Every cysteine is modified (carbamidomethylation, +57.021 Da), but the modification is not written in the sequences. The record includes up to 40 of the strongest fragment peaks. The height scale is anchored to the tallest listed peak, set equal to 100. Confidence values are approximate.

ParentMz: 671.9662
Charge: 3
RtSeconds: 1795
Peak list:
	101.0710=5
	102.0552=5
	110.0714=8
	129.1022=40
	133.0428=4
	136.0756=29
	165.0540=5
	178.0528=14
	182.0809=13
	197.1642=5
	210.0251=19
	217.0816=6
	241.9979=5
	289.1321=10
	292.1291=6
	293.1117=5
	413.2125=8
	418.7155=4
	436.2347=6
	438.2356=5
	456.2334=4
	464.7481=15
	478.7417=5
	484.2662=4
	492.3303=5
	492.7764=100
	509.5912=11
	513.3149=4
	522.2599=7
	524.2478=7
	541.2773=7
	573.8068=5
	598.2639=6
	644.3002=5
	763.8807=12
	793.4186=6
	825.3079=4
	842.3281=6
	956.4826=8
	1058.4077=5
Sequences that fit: {"KIIHEDGYSEDECKQY": 0.99}
PTMs: only the fixed ones | Chemical formula: C86H128N22O32S | Mass error: -0.9 ppm | Matched intensity: 32% | Cleavages seen: 9 of 15 | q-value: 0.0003 | Source protein: Guanine nucleotide-binding protein G(i) subunit alpha-3 (GNAI3, P08754) | Residues: 54-69 | Cleavage: one end was not made by the enzyme
Fragment ions:
- y1, 182.0809
- y3, 438.2356
- y4, 598.2639
- y6, 842.3281
- y8, 1058.4077
- b4, 492.3303
- b7, 793.4186
- b8, 956.4826
- b8^2, 478.7417
- b9^2, 522.2599
- b11^2, 644.3002
- y2-H2O, 292.1291
- y2-NH3, 293.1117
- y6-NH3, 825.3079
- Imm-Q, 101.0710
- Imm-E, 102.0552
- Imm-H, 110.0714
- Imm-C(cam), 133.0428
- Imm-Y, 136.0756

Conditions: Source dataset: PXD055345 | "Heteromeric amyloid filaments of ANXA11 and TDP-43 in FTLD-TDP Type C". The sample originates from Homo sapiens. Proteins were proteolysed with chymotrypsin. The mass spectrometer used was Q Exactive Plus, with HCD as the fragmentation method.